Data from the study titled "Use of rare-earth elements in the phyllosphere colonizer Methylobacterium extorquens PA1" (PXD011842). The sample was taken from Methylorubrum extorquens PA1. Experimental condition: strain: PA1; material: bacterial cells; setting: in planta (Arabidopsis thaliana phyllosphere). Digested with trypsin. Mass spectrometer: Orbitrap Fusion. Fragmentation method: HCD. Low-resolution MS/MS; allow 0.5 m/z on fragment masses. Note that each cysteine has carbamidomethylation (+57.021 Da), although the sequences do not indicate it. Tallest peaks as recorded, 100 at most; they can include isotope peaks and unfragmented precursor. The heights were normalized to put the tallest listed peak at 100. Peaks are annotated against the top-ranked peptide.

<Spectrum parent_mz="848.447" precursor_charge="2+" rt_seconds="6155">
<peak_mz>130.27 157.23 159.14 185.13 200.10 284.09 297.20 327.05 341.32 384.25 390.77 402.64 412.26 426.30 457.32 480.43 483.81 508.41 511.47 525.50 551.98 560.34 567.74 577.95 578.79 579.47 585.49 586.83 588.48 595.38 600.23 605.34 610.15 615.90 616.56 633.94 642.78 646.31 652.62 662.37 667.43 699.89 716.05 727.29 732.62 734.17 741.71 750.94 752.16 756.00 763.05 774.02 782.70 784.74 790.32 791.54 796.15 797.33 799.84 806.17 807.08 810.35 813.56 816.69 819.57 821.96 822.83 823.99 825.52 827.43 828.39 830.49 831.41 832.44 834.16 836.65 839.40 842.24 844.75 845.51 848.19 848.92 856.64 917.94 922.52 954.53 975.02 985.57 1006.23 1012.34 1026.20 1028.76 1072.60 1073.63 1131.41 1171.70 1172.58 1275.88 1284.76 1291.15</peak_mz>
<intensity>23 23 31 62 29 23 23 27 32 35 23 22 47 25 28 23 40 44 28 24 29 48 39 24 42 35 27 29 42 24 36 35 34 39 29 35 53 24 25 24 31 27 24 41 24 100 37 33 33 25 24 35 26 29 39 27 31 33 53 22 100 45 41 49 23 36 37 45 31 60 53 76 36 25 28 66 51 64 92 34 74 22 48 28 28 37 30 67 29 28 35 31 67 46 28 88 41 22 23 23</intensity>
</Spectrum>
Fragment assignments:
595.38	y5
985.57	y8
1072.60	y9
1171.70	y10
1284.76	y11
699.89	y12^2
185.13	b2
412.26	b4
525.50	b5
157.23	a2 or y1-H2O
508.41	y4 or b5-NH3
839.40	precursor-H2O^2
159.14	immonium W
1073.63	y9 isotope
1172.58	y10 isotope
First choice: IAINIVSGWFSGEFR
Confidence in the match: firm, 99%
PTMs: none; Backbone bonds with an ion: 7 of 14; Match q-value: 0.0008; Protein match: Alkanesulfonate monooxygenase (Mchl_3956, B7KYL6); Measured neutral mass: 1694.879 Da; Order taken from the database: I1-A2, G8-F10, S11-R15